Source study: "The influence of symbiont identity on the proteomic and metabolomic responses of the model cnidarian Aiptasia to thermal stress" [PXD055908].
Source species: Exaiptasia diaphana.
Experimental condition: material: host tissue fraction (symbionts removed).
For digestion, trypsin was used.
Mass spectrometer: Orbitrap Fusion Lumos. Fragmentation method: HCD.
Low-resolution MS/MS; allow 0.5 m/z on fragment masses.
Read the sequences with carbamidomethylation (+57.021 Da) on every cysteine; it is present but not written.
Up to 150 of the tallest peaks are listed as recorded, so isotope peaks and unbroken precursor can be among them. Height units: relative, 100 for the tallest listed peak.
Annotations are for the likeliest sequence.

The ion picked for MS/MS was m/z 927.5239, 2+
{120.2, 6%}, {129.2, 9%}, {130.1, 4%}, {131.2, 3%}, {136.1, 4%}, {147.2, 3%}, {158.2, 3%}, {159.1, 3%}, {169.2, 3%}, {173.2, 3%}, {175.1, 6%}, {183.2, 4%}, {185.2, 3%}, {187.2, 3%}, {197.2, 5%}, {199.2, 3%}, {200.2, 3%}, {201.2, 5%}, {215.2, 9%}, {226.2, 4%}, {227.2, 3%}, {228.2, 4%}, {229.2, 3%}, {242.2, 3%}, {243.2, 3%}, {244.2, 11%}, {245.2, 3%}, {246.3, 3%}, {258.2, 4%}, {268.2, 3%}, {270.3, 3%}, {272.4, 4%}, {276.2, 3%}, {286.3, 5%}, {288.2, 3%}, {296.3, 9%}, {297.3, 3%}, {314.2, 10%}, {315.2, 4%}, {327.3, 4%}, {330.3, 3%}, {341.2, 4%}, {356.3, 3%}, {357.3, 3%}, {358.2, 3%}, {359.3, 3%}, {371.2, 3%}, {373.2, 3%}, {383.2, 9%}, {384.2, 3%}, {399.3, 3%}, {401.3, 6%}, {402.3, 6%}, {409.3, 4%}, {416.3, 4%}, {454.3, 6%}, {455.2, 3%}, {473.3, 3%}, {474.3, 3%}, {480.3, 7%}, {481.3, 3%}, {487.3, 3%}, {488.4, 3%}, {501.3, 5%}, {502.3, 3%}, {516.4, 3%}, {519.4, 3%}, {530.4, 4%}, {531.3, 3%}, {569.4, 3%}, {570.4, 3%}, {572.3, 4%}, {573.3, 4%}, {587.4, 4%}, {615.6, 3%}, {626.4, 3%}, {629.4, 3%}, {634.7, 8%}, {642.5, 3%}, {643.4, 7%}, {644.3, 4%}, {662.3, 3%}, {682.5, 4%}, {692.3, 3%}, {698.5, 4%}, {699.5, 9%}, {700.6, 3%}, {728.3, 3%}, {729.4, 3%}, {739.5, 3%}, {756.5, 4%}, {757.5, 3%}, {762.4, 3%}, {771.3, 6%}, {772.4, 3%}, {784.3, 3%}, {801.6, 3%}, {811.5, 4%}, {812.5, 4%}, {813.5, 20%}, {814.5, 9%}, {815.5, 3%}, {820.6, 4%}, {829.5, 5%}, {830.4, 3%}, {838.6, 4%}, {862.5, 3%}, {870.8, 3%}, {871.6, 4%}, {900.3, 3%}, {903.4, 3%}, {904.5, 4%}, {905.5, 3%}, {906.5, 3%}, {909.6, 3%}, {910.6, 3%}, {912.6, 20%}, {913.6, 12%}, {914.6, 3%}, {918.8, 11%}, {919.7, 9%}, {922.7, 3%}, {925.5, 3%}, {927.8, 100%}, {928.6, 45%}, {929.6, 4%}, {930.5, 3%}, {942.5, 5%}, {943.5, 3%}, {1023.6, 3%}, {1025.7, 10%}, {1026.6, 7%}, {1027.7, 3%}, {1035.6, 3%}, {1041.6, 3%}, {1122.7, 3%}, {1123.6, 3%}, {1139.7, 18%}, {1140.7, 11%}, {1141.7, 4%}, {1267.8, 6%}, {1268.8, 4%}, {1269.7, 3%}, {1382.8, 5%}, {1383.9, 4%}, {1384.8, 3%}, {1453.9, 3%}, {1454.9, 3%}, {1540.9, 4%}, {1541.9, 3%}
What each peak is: 175.1 y1 +R, 359.3 y3 +LA, 416.3 y4 +G, 530.4 y5 +N, 643.4 y6 +L, 756.5 y7 +L, 813.5 y8 +G, 912.6 y9 +V, 1025.7 y10 +I, 1139.7 y11 +N, 1267.8 y12 +K, 634.7 y12^2+, 1382.8 y13 +D, 1453.9 y14 +A, 1540.9 y15 +S, 771.3 y15^2+, 820.6 y16^2+ +V, 215.2 b2 +(ac)-AT, 314.2 b3 +V, 401.3 b4 +S, 587.4 b6 +AD, 829.5 b8 +KN, 942.5 b9 +I, 1041.6 b10 +V, 158.2 y1-NH3, 228.2 y2-H2O, 341.2 y3-H2O, 399.3 y4-NH3, 626.4 y6-NH3, 1122.7 y11-NH3, 197.2 b2-H2O, 296.3 b3-H2O, 383.2 b4-H2O, 454.3 b5-H2O, 569.4 b6-H2O, 925.5 b9-NH3, 1023.6 b10-H2O, 187.2 a2, 286.3 a3, 373.2 a4, 918.8 prec-H2O^2+, 814.5 y8 13C, 830.4 b8 13C, 913.6 y9 13C, 943.5 b9 13C, 1026.6 y10 13C, 1123.6 y11-NH3 13C, 1140.7 y11 13C, 1268.8 y12 13C, 1383.9 y13 13C, 1454.9 y14 13C, 1541.9 y15 13C
Interpretation: (ac)-ATVSADKNIVGLLNGLAR
Assignment confidence: secure
Error: -2.1 ppm; Intensity explained: 39%; Bonds covered: 15 of 17; Source protein: COMM domain-containing protein 1 (A0A913XKG5); Protein positions: 2-19